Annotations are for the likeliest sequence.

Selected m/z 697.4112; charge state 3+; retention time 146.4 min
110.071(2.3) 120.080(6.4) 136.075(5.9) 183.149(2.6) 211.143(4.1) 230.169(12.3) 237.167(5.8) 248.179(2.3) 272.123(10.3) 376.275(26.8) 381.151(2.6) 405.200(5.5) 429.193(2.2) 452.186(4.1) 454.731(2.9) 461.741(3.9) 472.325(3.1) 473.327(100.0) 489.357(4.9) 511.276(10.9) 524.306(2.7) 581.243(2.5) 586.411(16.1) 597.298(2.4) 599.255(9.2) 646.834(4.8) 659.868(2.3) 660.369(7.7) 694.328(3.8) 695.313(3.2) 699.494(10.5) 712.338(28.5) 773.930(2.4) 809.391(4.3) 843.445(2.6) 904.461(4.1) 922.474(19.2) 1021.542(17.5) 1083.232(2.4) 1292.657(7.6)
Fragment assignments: y2+ 473.327, b6+ 712.338, y1+ 376.275, b8+ 922.474, b9+ 1021.542, y3+ 586.411, tag ion 230.169, b9++ 511.276, y4+ 699.494, internal-VDG 272.123, b5+ 599.255, b12+ 1292.657, imm. F 120.080, y2++ 237.167, b7++ 405.200, b12++ 646.834, b7+ 809.391, b8-H2O+ 904.461, internal-LP 211.143, b4+ 452.186, b8++ 461.741, b6-H2O+ 694.328, b6-NH3+ 695.313, internal-PIVVD 524.306, internal-LP-CO 183.149, b3+ 381.151, b5-H2O+ 581.243, imm. H 110.071
Suggested sequence: ENHAFLPIVVDGVLLPK(tmt)
Confidence: very high
Lower-ranked matches: none in contention
Mods: a TMT 6/10/11-plex tag on K17 | Molecular formula: C96[13C]4H161N22[15N]O25 | Calculated mass: 2089.2139 Da | Error: -1.0 ppm | Explained intensity: 89% | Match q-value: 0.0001 | Residues whose order the peaks leave open: E1-H3, V10-G12

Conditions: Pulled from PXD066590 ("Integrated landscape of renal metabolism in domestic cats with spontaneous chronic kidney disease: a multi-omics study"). Sampled organism(s): Felis catus. Conditions of this sample: material: kidney cortex. The sample was digested using trypsin. Note that the instrument was Orbitrap Fusion Lumos.